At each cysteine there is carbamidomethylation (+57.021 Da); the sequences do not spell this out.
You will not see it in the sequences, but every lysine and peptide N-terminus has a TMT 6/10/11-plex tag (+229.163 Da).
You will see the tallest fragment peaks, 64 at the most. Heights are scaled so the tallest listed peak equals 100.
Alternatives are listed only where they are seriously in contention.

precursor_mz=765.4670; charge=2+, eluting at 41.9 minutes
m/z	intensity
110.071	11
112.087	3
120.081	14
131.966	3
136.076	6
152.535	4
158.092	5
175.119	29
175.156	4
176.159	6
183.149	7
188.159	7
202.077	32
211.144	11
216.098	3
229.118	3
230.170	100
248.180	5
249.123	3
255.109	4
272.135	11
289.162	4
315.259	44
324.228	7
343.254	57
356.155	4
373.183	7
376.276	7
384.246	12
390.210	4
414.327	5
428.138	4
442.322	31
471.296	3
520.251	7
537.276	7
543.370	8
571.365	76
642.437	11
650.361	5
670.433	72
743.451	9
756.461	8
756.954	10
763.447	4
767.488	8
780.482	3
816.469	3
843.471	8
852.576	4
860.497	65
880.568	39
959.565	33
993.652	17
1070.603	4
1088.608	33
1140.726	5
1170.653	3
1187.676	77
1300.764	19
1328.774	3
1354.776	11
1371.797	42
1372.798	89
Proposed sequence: IVEVPIIFTNR (confidence 0.99)
Mods: only the fixed ones
Chemical formula: C69[13C]4H121N16[15N]O18
Explained intensity: 75%
Bond coverage: 10 of 10
Neutral mass: 1528.919 Da
Matched peaks: 175.119 = y1 | 289.162 = y2 | 390.210 = y3 | 537.276 = y4 | 650.361 = y5 | 763.447 = y6 | 860.497 = y7 | 959.565 = y8 | 1088.608 = y9 | 1187.676 = y10 | 343.254 = b1 | 442.322 = b2 | 571.365 = b3 | 670.433 = b4 | 767.488 = b5 | 880.568 = b6 | 993.652 = b7 | 1140.726 = b8 | 158.092 = y1-NH3 | 272.135 = y2-NH3 | 373.183 = y3-NH3 | 520.251 = y4-NH3 | 843.471 = y7-NH3 | 1070.603 = y9-H2O | 1170.653 = y10-NH3 | 315.259 = a1 | 414.327 = a2 | 543.370 = a3 | 642.437 = a4 | 852.576 = a6 | 756.461 = parent-H2O++ | 756.954 = parent-NH3++ | 183.149 = int PI-CO | 211.144 = int PI | 216.098 = int TN | 229.118 = int VE | 249.123 = int FT | 324.228 = int PII | 471.296 = int PIIF | 112.087 = imm(R-NH3) | 120.081 = imm(F) | 230.170 = cleaved tag

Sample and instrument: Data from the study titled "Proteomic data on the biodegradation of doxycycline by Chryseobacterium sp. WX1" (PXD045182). Source species: Chryseobacterium sp. P567. Experimental condition: strain: WX1; material: cells; time: 24 h; medium: doxycycline degradation medium. The digest was prepared with trypsin. The instrument was Orbitrap Exploris 480, and the fragmentation method was HCD.